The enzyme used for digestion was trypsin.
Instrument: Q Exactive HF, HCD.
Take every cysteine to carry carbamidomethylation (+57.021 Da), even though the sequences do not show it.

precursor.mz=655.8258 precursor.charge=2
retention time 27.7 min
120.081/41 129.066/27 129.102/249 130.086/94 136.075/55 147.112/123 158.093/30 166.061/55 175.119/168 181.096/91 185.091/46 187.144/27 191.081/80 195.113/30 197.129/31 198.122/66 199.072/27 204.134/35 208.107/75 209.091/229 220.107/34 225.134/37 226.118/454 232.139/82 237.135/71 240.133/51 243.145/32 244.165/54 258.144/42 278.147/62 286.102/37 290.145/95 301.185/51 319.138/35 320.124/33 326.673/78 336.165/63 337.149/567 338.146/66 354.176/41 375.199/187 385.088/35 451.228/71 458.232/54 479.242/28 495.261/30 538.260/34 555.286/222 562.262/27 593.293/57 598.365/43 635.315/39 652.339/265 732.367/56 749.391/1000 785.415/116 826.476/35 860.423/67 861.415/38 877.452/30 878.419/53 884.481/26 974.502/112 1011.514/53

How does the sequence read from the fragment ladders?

The precursor has m/z 655.8258 and charge 2+, which gives a neutral mass of 1309.637 Da.

y ladder, read from the C-terminal end, beginning with water plus a proton (19.018):
y1 175.119: +156.101 = R
y2 232.139: +57.020 = G
y4 458.232: +226.093 = tentatively E + P, order unknown
y5 555.286: +97.054 = P
y6 652.339: +97.053 = P
y7 749.391: +97.052 = P
y8 877.452: +128.061 = Q
y9 974.502: +97.050 = P
Mass difference, last y ion to MH+: 336.14 = an open gap

Here is the b series, read from the N-terminus and starting from a proton (1.007):
b2 209.091: +208.084 = tentatively A + H, order unknown
b3 337.149: +128.058 = Q
b5 562.262: +225.113 = tentatively P + Q, order unknown

These singly charged ions give only part of the sequence: <208.084>QPQPPP<226.093>GR.

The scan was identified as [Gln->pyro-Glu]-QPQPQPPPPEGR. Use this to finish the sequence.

- [Gln->pyro-Glu]-QP: calculated 208.085, observed 208.084
- PE: calculated 226.095, observed 226.093
The peptide's calculated mass is 1309.641 Da.

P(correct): 99%
Fragment assignments: y1-NH3 at 158.093 | y1 at 175.119 | a2 at 181.096 | b2-H2O at 191.081 | int. PP at 195.113 | int. PQ-CO at 198.122 | b2 at 209.091 | int. PQ at 226.118 | y2 at 232.139 | b3-H2O at 319.138 | b3-NH3 at 320.124 | y6²⁺ at 326.673 | b3 at 337.149 | int. QPQ at 354.176 | y7²⁺ at 375.199 | int. PQPQ at 451.228 | y4 at 458.232 | y9-NH3²⁺ at 479.242 | y5-NH3 at 538.260 | y5 at 555.286 | b5 at 562.262 | y6-NH3 at 635.315 | y6 at 652.339 | y7-NH3 at 732.367 | y7 at 749.391 | y8-NH3 at 860.423 | y8 at 877.452 | y9 at 974.502